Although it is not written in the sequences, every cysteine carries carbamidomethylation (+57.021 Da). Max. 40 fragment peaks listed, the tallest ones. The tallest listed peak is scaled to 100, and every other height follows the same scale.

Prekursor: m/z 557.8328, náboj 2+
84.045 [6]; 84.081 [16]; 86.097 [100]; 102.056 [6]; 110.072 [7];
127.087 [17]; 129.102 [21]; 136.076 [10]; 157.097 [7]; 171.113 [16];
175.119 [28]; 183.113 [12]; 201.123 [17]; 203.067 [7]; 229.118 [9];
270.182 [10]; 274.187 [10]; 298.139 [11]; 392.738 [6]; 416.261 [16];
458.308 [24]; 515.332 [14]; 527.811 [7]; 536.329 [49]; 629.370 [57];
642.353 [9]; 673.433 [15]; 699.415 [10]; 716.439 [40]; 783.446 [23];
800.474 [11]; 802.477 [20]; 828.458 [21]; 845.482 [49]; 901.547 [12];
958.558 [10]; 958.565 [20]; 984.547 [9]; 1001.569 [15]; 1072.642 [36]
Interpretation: LGVESK[+43.0058]AIVR
P(correct): 90%
Formula: C48H87N15O15 | Monoisotopic mass: 1113.6506 Da | Precursor mass error: +0.4 ppm | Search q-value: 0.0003 | Neutral mass: 1113.651 Da | Order not shown by the fragments: S5-K6, A7-I8
Assignments: 86.10 (imm(L/I)) | 845.48 (y(7)) | 716.44 (y(6)) | 175.12 (y(1)) | 458.31 (y(4)) | 129.10 (internal-GV-28) | 828.46 (y(7)-17) | 201.12 (internal-VE-28) | 171.11 (b(2)) | 1001.57 (y(9)) | 274.19 (y(2)) | 699.42 (y(6)-17) | 270.18 (b(3)) | 984.55 (y(9)-17) | 229.12 (internal-VE) | 157.10 (internal-GV) | 102.06 (imm(E)) | 84.05 (imm(E-18))

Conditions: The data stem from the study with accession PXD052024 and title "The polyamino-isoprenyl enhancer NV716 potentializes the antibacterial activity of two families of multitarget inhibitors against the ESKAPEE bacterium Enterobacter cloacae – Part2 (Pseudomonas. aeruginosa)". The sample material stems from Pseudomonas aeruginosa BWHPSA046. Sample conditions: strain: PAO1; material: total cell lysate; extract: streptavidin enrichment of desthiobiotin-clicked proteins. The protease used was trypsin. Tandem mass spectra were obtained on Q Exactive Plus. These are deconvoluted peaks, so an ion of higher charge, the precursor included, can appear at its 1+ m/z.